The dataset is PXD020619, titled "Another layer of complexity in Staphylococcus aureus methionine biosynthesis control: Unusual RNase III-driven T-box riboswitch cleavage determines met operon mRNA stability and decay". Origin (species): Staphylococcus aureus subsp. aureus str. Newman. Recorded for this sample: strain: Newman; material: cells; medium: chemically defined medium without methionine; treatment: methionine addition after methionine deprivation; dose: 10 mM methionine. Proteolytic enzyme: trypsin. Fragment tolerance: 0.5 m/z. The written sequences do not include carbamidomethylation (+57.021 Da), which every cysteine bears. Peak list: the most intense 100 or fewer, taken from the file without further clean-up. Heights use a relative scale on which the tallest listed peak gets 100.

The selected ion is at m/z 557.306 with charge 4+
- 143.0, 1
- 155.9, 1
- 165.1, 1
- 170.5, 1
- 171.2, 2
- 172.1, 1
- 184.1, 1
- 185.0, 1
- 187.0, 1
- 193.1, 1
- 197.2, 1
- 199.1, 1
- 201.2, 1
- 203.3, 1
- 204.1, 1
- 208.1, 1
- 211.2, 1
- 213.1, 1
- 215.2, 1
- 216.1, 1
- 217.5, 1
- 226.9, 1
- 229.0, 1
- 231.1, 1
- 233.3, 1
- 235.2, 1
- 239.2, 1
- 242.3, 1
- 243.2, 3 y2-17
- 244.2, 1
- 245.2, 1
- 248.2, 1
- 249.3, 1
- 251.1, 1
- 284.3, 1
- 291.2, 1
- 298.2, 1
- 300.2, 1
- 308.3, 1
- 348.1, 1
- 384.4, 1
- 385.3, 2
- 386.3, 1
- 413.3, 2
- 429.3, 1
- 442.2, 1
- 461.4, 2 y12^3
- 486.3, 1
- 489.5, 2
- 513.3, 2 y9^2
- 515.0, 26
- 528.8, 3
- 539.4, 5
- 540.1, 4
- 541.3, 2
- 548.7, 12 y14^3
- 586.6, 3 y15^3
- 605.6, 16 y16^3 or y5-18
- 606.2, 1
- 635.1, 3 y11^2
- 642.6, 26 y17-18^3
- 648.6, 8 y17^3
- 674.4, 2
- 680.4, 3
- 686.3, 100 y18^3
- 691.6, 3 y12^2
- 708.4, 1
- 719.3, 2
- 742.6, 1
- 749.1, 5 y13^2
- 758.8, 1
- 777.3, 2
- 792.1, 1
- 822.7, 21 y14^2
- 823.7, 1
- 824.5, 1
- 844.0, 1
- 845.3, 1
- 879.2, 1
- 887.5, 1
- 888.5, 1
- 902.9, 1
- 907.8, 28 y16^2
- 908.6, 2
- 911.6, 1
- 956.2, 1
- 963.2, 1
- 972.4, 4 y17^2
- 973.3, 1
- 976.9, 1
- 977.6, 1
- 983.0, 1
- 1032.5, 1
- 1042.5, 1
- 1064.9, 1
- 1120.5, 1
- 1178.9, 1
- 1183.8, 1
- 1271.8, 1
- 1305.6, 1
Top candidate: AVIEGIFDIDESKDAIHILK
How sure: 0.99
Not ruled out: none close
Modified residues: none; Elemental formula: C101H164N24O32; Monoisotopic mass: 2225.1943 Da; Explained intensity: 73%; Cleavages seen: 9 of 19; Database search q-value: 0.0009; Source protein: DNA repair protein RecN (recN, A0A0H3KCW4); Position in protein: 62-81; Protein's organism: Staphylococcus aureus; Measured neutral mass: 2225.195 Da; Residues the ladder does not order: A1-V2, D10-E11, S12-K20